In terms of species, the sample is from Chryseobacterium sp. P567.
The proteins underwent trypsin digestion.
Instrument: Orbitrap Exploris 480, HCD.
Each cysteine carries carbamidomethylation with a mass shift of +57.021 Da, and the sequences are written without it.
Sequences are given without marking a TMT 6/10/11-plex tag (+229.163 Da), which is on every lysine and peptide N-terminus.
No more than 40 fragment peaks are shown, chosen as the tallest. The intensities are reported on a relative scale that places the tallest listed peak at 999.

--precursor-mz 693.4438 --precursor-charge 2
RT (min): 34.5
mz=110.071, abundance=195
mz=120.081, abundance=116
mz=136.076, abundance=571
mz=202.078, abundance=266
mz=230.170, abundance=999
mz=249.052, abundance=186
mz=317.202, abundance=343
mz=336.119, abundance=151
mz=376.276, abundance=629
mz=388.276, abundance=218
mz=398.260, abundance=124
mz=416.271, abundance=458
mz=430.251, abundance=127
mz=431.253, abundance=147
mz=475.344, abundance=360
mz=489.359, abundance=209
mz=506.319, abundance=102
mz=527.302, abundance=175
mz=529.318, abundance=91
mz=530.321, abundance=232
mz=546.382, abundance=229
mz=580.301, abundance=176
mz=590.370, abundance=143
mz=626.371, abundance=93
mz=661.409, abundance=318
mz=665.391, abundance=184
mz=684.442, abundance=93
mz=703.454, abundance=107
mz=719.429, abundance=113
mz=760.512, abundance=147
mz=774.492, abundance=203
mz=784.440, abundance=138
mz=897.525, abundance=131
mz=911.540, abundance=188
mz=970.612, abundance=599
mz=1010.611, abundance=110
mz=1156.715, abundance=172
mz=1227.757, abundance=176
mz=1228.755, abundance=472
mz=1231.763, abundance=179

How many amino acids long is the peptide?
The peptide is 9 residues long.

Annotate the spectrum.
230.17 is tag ion, 317.20 is b1+, 376.28 is y1+, 388.28 is a2+, 398.26 is b2-H2O+, 416.27 is b2+, 475.34 is y2+, 590.37 is y3+, 684.44 is precursor-H2O++, 703.45 is y4+, 911.54 is b7+, 970.61 is y7+, 1010.61 is b8+

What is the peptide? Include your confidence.
SVPGIIDVK [0.99]

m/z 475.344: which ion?
The peak at m/z 475.344 belongs to y2+, i.e. the last 2 residues (VK), charge 1+.

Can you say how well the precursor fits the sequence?
The deviation from the calculated m/z of 693.4420 is +2.5 ppm.

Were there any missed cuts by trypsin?
It has none.